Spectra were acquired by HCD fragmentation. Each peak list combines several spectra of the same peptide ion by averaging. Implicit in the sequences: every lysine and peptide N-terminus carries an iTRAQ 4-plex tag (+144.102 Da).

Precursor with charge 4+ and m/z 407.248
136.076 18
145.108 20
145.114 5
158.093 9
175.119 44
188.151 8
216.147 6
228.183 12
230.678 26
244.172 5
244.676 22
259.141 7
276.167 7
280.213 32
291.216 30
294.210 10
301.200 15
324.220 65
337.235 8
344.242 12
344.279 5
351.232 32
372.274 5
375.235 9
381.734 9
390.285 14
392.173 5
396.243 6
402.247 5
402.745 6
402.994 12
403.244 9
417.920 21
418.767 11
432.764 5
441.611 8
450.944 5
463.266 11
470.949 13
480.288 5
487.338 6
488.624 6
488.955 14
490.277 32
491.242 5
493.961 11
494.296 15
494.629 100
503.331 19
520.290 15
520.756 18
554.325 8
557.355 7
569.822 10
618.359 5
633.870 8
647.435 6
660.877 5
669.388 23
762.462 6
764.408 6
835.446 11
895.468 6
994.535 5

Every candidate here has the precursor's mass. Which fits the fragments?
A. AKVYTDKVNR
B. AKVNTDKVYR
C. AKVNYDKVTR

C, sequence AKVNYDKVTR. Matched b and y ion counts: 8 for A, 9 for B and 19 for C.

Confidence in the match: 99%
Annotation: y1 = 175.119, y2 = 276.167, y3 = 375.235, y4 = 647.435, y4++ = 324.220, y5 = 762.462, y5++ = 381.734, y6++ = 463.266, y7++ = 520.290, y8++ = 569.822, y9+++ = 470.949, b1 = 216.147, b2++ = 244.676, b3++ = 294.210, b4++ = 351.232, b5++ = 432.764, b6++ = 490.277, b7+++ = 417.920, b8+++ = 450.944, y1-NH3 = 158.093, y2-NH3 = 259.141, a1 = 188.151, precursor-H2O++++ = 402.745, precursor-NH3++++ = 402.994, KV-CO internal = 344.279, KV internal = 372.274, imm Y = 136.076, tag ion = 145.108, precursor-NH3++++ isotope = 403.244